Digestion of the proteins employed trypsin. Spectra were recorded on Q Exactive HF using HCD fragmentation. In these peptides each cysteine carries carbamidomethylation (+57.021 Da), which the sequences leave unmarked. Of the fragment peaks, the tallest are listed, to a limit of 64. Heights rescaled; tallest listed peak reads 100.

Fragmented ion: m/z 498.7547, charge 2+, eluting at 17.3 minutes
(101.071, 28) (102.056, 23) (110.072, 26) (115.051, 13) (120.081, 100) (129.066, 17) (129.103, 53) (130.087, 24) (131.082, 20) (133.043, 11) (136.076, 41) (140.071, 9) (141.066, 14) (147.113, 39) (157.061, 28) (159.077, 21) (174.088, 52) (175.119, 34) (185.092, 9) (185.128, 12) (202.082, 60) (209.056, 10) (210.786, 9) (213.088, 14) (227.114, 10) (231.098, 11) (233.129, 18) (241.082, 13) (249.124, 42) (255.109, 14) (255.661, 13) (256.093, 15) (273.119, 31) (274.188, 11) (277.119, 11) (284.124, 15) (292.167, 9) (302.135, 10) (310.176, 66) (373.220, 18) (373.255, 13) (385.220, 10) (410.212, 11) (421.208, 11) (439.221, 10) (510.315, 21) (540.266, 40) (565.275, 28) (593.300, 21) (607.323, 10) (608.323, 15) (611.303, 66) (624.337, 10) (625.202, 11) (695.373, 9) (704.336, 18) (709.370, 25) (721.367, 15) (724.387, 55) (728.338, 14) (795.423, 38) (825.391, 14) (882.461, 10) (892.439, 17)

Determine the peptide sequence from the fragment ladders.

Since the precursor at m/z 498.7547 has charge 2+, its neutral mass is 995.495 Da.

y series from the C-terminal end, starting value H2O + H+ (19.018):
y1 147.113: +128.095 = K
y2 310.176: +163.063 = Y
y3 439.221: +129.045 = E
y4 540.266: +101.045 = T
y5 611.303: +71.037 = A
y6 724.387: +113.084 = L/I
y7 795.423: +71.036 = A
y8 882.461: +87.038 = S
From the end of the y ladder to the whole peptide (MH+): 114.04 = N

From the N-terminus, the b series, with one proton (1.007) as its origin:
b2 202.082: +201.075 = a gap that fits N + S (order open)
b3 273.119: +71.037 = A

For the matched peptide, NSALATEYK, the calculated mass is 995.492 Da. These steps cannot tell L from I.

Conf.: 0.99
Fragment matches:
  102.056 immonium E
  129.103 y1-H2O
  130.087 y1-NH3
  131.082 int(SA-CO)
  136.076 immonium Y
  141.066 int(SA-H2O)
  147.113 y1
  159.077 int(SA)
  174.088 a2
  185.128 int(AL)
  202.082 b2
  213.088 int(TE-H2O)
  231.098 int(TE)
  255.109 b3-H2O
  256.093 b3-NH3
  273.119 b3
  284.124 int(ATE-H2O)
  292.167 y2-H2O
  302.135 int(ATE)
  310.176 y2
  421.208 y3-H2O
  439.221 y3
  540.266 y4
  611.303 y5
  724.387 y6
  795.423 y7
  882.461 y8